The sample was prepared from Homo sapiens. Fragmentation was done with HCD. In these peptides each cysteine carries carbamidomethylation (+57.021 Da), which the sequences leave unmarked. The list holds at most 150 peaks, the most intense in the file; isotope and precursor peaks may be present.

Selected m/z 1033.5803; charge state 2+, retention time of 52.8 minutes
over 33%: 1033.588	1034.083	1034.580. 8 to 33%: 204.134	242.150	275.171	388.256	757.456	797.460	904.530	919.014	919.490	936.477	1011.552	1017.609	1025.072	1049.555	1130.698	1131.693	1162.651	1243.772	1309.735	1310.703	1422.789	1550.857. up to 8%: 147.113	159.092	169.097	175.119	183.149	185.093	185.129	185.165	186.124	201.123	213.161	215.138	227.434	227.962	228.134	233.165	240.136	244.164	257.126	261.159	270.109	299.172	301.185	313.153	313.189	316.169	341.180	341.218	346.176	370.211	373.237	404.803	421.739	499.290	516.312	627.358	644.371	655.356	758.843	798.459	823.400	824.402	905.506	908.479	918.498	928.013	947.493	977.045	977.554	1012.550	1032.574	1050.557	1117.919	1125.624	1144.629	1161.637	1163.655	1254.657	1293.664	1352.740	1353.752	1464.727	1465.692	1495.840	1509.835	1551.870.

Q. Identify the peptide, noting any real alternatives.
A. LVQTEDHLLLFLQQLAGK
Est. probability: 90%
Next best: none

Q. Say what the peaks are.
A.
147.113 y1+
204.134 y2+
275.171 y3+
388.256 y4+
516.312 y5+
644.371 y6+
757.456 y7+
904.530 y8+
1017.609 y9+
1130.698 y10+
1243.772 y11+
1495.840 y13+
977.045 y17++
213.161 b2+
341.218 b3+
823.400 b7+
936.477 b8+
1049.555 b9+
1162.651 b10+
1309.735 b11+
655.356 b11++
1422.789 b12+
1550.857 b13+
186.124 y2-H2O+
499.290 y5-NH3+
627.358 y6-NH3+
918.498 y16-H2O++
919.014 y16-NH3++
1144.629 b10-H2O+
185.165 a2+
908.479 a8+
1025.072 prec-NH3++
1033.588 prec++
185.129 internal-LA
228.134 internal-VQ
233.165 internal-LF-CO
242.150 internal-LQ
257.126 internal-QQ
261.159 internal-LF
313.189 internal-QLA
370.211 internal-LQQ
824.402 b7+ 13C
977.554 y17++ 13C
1034.083 prec++ 13C
1034.580 prec++ 13C2
1050.557 b9+ 13C
1131.693 y10+ 13C
1163.655 b10+ 13C
1551.870 b13+ 13C

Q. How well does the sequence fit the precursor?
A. Error -5.4 ppm vs. calculated m/z 1033.5859.